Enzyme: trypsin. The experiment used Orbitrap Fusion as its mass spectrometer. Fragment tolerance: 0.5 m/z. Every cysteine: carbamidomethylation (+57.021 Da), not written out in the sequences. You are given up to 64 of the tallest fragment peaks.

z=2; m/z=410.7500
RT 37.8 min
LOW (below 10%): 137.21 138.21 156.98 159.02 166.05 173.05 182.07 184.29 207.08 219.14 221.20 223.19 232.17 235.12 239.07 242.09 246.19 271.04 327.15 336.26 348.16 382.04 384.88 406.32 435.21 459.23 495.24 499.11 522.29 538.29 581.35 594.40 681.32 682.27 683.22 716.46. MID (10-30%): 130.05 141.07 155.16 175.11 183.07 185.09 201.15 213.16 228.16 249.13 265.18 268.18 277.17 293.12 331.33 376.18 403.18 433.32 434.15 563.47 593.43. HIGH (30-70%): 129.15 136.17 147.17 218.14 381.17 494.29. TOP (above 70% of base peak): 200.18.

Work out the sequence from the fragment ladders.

Charge 2+ and m/z 410.7500 put the neutral mass of the precursor at 819.485 Da.

y-ion series, C-terminus onward, starting at 19.018 (water plus a proton):
y1 147.17: +128.15 = K/Q
y2 218.14: +70.97 = A
y3 381.17: +163.03 = Y
y4 494.29: +113.12 = L/I
y5 593.43: +99.14 = V
Beyond the last y ion, up to the whole peptide (MH+): 227.06 = tentatively A + R, or K/Q + V, or L/I + N, order unknown

b series, N-terminal end first, starting from the mass of a proton (1.007):
b2 228.16: +227.15 = tentatively A + R, or K/Q + V, or L/I + N, order unknown
b3 327.15: +98.99 = V

Together the steps give <227.15>VLYA(K/Q), with each open stretch written as its mass. L is written for L/I.

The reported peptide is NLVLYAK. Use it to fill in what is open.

The gap of 227.15 is NL, calculated 227.127.
Calculated mass 819.485 Da; observed 819.485 Da.

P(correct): 99%
Annotation: y1-H2O = 129.15; Imm-Y = 136.17; y1 = 147.17; a2 = 200.18; y2 = 218.14; b2 = 228.16; b3 = 327.15; y3 = 381.17; y3 isotope = 382.04; y4 = 494.29; y4 isotope = 495.24; y5 = 593.43; y5 isotope = 594.40